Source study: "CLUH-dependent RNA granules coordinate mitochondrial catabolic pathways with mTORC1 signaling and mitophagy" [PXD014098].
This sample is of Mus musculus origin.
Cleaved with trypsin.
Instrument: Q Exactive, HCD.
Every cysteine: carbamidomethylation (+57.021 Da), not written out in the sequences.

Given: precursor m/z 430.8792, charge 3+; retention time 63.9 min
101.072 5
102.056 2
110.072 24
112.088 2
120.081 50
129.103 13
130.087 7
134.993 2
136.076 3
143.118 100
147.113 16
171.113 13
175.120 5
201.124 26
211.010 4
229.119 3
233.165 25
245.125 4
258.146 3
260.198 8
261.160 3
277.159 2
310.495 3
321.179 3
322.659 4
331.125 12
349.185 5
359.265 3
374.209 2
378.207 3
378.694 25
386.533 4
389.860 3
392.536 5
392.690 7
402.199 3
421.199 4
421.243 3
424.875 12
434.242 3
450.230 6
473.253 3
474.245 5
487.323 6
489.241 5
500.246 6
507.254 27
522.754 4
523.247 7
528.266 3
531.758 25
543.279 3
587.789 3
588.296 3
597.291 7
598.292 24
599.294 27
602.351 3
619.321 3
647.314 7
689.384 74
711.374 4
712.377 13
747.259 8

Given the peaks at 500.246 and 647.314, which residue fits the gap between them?
Here the gap is 147.068, a match for phenylalanine (F) with its residue mass of 147.068.

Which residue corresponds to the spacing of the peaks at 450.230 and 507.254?
The two peaks differ by 57.024; this matches glycine (G), residue mass 57.021.

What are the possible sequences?
1. DLDRFHGTSSR (0.99)

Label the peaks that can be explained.
110.072 [imm(H)], 112.088 [imm(R-NH3)], 120.081 [imm(F)], 175.120 [y1], 201.124 [a2], 229.119 [b2], 245.125 [y2-NH3], 322.659 [y6(2+)], 349.185 [y3], 392.536 [y10(3+)], 392.690 [b6(2+)], 421.199 [b7(2+)], 424.875 [precursor-H2O(3+)], 450.230 [y4], 474.245 [y8(2+)], 489.241 [y5-H2O], 500.246 [b4], 507.254 [y5], 522.754 [y9-H2O(2+)], 523.247 [y9-NH3(2+)], 531.758 [y9(2+)], 588.296 [y10(2+)], 619.321 [a5], 647.314 [b5]